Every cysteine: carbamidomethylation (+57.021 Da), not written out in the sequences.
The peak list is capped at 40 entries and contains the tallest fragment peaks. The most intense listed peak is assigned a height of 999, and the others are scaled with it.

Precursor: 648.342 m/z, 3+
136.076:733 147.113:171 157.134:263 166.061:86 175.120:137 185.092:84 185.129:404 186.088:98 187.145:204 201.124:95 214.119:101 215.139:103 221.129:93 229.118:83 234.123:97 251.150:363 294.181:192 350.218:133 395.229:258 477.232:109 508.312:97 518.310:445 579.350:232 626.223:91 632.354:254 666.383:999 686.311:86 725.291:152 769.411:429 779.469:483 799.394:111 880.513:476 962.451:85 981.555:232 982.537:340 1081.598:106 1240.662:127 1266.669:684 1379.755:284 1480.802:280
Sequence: LAIDGGSAGGYTTLSALTFK
Match confidence: firm, 99%
Elemental formula: C87H139N21O29; Theoretical neutral mass: 1942.0048 Da; Explained intensity: 56%; Cleavages seen: 11 of 19; From protein: Peptidase S9 prolyl oligopeptidase catalytic domain-containing protein (NEMVEDRAFT_v1g163628, A7RWV1); Protein's organism: Nematostella vectensis; Precursor neutral mass: 1942.004 Da; Order not fixed by the main ion series: L1-A2, I3-G10
Peaks accounted for: 147.11 y1, 294.18 y2, 395.23 y3, 508.31 y4, 579.35 y5, 666.38 y6, 779.47 y7, 880.51 y8, 981.56 y9, 185.13 b2, 799.39 b10, 962.45 b11, 1240.66 y12-H2O, 157.13 a2, 186.09 int AGG, 187.15 int TL-CO, 201.12 int LS, 215.14 int TL, 229.12 int ID, 136.08 Y immonium

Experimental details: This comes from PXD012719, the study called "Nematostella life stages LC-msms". Biological source: Nematostella vectensis. Protease: trypsin. Mass spectrometer used: Q Exactive. The peak lists were processed by MaxQuant, which moves fragments of known charge to their 1+ m/z.